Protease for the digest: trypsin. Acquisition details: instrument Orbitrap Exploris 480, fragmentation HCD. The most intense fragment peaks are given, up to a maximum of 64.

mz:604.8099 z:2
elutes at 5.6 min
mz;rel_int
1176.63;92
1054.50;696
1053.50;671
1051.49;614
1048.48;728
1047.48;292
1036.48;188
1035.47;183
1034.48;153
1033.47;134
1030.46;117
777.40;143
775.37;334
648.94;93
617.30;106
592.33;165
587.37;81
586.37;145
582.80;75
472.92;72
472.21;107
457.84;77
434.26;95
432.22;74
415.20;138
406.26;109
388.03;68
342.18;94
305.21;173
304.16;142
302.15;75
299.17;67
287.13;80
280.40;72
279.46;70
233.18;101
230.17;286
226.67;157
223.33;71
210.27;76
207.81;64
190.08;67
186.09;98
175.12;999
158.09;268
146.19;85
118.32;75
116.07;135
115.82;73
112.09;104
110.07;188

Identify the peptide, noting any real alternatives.
(+304.21)-EGTGQQER
Est. probability: 0.95

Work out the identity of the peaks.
{"175.12": "y1", "775.37": "y7", "158.09": "y1-NH3", "305.21": "intact tag", "592.33": "b3", "777.40": "b5", "304.16": "y2", "415.20": "y3-NH3", "406.26": "a1", "617.30": "y5", "112.09": "immonium R-NH3", "434.26": "b1", "287.13": "y2-NH3", "432.22": "y3"}

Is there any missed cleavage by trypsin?
Count: 0.

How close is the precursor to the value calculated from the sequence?
The error is -5.4 ppm relative to the theoretical m/z of 604.8132.